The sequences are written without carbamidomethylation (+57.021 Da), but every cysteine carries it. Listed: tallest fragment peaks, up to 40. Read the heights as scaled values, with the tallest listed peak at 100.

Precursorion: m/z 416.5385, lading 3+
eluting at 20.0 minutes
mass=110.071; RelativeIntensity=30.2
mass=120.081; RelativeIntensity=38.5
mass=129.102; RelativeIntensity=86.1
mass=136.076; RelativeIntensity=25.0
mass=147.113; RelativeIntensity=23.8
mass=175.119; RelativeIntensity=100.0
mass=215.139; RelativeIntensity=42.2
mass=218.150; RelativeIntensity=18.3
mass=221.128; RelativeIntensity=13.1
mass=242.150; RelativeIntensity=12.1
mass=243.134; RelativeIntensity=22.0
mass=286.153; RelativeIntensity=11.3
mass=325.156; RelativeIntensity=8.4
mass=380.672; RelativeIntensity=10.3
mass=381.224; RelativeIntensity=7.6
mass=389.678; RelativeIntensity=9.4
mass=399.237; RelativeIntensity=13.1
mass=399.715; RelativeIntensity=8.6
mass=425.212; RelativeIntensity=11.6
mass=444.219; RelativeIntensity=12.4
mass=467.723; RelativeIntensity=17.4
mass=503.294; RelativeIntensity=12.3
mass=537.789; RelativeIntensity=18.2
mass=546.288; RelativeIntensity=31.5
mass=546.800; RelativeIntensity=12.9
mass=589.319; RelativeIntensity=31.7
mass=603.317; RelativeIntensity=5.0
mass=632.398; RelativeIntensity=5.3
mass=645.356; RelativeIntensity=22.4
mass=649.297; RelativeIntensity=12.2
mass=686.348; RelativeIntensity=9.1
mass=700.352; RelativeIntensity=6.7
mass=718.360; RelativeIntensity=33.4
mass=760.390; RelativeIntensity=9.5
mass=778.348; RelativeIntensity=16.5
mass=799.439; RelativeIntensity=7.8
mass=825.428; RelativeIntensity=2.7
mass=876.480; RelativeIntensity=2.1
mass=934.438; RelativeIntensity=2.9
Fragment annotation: 175.12 y_1, 110.07 H immonium, 136.08 Y immonium, 467.72 y_8++, 778.35 y_6, 242.15 internal-ALG, 425.21 y_3, 380.67 y_6-H2O++, 389.68 y_6++, 325.16 y_5++, 934.44 y_8
Peptide call: EALGVESHYSR (99%)
Formula: C53H82N16O19 | Error: -0.4 ppm | From protein: Tetratricopeptide repeat protein 28 (TTC28, Q96AY4) | Location: 1301-1311 | Protein's organism: Homo sapiens

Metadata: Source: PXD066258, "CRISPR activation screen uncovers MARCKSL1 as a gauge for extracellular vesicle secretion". The sample was obtained from Homo sapiens. The digesting enzyme was trypsin. The fragmentation method was HCD.